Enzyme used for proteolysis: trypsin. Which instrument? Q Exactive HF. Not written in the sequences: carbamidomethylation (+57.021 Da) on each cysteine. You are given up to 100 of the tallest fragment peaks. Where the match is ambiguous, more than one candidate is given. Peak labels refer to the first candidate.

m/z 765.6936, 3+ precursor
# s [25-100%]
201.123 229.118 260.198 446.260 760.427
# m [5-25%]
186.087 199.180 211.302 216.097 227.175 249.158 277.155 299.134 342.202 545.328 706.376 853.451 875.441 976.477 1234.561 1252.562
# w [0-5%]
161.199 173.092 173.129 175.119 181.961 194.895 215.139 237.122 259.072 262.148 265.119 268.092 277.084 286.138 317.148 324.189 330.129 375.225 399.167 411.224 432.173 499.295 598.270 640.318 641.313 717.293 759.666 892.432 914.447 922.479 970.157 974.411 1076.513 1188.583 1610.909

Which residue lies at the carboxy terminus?
Lysine, i.e. K.

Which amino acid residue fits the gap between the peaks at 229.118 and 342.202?
Observed 113.084, residue mass 113.084, matched to leucine or isoleucine (L/I).

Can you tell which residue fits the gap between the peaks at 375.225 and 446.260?
The two peaks differ by 71.035; this matches alanine (A), residue mass 71.037.

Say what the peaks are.
TA internal (173.092) | AN internal (186.087) | LL-28 internal (199.180) | a2 (201.123) | SQ internal (216.097) | LL internal (227.175) | b2 (229.118) | EM[Oxidation]-18 internal (259.072) | y2 (260.198) | EM[Oxidation] internal (277.084) | VAD internal (286.138) | SQT-18 internal (299.134) | SQT internal (317.148) | b3-18 (324.189) | AEE internal (330.129) | b3 (342.202) | y3 (375.225) | b4-18 (411.224) | TDSQ internal (432.173) | y4 (446.260) | y5 (545.328) | b6-18 (640.318) | b6-17 (641.313) | y7 (760.427) | y8 (875.441) | b9 (914.447) | y9 (976.477) | y11-18 (1234.561) | y11 (1252.562)

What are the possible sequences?
DLLSQTANAEEM[Oxidation]TDSQVADIK
P(correct): 0.99
Lower-ranked matches: none close

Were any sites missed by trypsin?
It has none.

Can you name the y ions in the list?
y2, y3, y4, y5, y7, y8, y9 and y11.

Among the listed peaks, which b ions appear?
b2, b3 and b9.